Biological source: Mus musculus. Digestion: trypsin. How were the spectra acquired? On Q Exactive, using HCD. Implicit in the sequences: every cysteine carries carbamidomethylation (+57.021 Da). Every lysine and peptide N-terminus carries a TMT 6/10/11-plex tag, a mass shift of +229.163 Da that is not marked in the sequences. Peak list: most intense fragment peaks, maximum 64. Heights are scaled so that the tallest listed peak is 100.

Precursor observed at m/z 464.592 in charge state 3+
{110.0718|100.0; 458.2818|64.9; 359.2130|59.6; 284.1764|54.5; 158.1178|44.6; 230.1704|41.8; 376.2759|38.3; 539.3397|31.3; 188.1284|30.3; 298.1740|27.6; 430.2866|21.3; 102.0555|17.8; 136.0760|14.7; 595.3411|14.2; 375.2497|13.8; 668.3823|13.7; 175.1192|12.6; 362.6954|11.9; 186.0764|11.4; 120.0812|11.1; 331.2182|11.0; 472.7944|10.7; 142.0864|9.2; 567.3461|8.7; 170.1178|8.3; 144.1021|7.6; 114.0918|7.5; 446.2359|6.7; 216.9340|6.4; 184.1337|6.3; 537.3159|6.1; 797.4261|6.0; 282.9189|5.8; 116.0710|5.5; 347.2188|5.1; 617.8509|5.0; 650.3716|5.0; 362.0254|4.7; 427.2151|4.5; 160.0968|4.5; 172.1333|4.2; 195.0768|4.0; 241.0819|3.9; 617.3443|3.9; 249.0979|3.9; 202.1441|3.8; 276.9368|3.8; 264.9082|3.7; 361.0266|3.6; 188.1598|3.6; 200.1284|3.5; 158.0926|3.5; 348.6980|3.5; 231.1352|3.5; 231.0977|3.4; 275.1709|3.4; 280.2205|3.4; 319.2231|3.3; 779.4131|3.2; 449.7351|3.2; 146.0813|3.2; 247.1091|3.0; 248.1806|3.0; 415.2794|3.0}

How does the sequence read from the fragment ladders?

For precursor m/z 464.592 and charge 3+: neutral mass 1390.754 Da.

Take water plus a proton (19.018) as the start and read the y series from the C-terminus:
y1 376.2759: +357.2581 = K(+229.16)
y2 539.3397: +163.0638 = Y
y3 668.3823: +129.0426 = E
y4 797.4261: +129.0438 = E
From the final y ion to the whole peptide (MH+): 594.34 = a gap of unknown composition

b ladder as read from the N-terminus, with a proton (1.007) as the base:
b1 359.2130: +358.2057 = E with the terminal +229.16
b2 458.2818: +99.0688 = V
b3 595.3411: +137.0593 = H

EVHEEYK matches; calculated mass 1390.750 Da.

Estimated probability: 99%
Identified fragments: y(1) = 376.2759, y(2) = 539.3397, y(3) = 668.3823, y(4) = 797.4261, b(1) = 359.2130, b(2) = 458.2818, b(3) = 595.3411, b(3)^2 = 298.1740, b(4)^2 = 362.6954, b(5)^2 = 427.2151, y(3)-H2O = 650.3716, y(4)-H2O = 779.4131, a(1) = 331.2182, a(2) = 430.2866, a(3) = 567.3461, imm(E) = 102.0555, imm(H) = 110.0718, imm(Y) = 136.0760, tag ion = 230.1704